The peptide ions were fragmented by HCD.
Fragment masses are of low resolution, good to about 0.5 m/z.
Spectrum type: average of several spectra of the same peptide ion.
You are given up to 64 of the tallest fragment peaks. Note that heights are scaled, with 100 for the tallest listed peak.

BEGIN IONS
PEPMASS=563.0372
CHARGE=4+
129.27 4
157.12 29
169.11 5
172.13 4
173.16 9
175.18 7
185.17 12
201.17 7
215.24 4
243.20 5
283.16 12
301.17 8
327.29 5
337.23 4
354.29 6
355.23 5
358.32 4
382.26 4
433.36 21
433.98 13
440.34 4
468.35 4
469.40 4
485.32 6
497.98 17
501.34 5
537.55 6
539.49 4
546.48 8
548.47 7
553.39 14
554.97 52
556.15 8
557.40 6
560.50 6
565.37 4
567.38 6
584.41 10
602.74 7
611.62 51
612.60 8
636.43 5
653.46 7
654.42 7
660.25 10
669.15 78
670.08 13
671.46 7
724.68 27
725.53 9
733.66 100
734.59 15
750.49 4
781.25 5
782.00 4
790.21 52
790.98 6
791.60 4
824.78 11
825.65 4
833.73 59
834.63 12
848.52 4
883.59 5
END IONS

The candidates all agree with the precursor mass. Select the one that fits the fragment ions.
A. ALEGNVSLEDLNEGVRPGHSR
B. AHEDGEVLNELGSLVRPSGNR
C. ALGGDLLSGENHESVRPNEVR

A. Matched b and y ion counts: 17 for A, 7 for B and 8 for C.

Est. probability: 99%
Ions assigned: 157.12 = a2 or y1-H2O, 175.18 = y1, 185.17 = b2, 382.26 = y3-NH3, 433.36 = y8++, 485.32 = b5, 497.98 = y9++, 553.39 = y5, 554.97 = y10++, 567.38 = b6-NH3, 584.41 = b6, 611.62 = y11++, 653.46 = b7-H2O, 654.42 = b7-NH3, 669.15 = y12++, 671.46 = b7, 724.68 = y13-H2O++, 733.66 = y13++, 790.21 = y14++, 833.73 = y15++